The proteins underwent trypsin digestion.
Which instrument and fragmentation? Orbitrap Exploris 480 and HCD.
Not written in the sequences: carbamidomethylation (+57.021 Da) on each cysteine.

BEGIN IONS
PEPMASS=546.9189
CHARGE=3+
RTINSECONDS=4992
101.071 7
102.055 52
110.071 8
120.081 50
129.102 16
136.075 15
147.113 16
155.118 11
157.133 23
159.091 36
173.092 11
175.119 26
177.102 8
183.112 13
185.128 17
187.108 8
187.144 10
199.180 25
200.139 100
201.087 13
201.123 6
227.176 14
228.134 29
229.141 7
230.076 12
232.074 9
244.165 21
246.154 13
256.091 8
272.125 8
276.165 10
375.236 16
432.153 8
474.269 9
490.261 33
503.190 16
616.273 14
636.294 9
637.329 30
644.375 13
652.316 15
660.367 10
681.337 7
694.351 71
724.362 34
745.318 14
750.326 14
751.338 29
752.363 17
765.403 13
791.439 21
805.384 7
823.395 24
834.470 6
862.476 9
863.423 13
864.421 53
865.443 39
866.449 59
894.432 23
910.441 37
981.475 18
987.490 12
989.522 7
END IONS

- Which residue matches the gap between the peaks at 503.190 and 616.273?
  The peaks are 113.083 apart, matching leucine or isoleucine (L/I) with residue mass 113.084.

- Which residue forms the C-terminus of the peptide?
  R = arginine.

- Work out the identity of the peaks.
  - y1, 175.119
- y2, 276.165
- y3, 375.236
- y4, 490.261
- y5, 637.329
- y6, 694.351
- y7, 823.395
- y8, 894.432
- b2, 232.074
- b4, 432.153
- b5, 503.190
- b6, 616.273
- b7, 745.318
- y7-H2O, 805.384
- int(AEA), 272.125
- imm. E, 102.055
- imm. F, 120.081

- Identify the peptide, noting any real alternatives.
  ACAEALEAEGFDVTR (very high, 99%)
Likely also present: IAWSYIDAR/2 at m/z 547.78, with b2 185.128, y2 246.154, y4 474.269, y6 724.362, y7 910.441, y8 981.475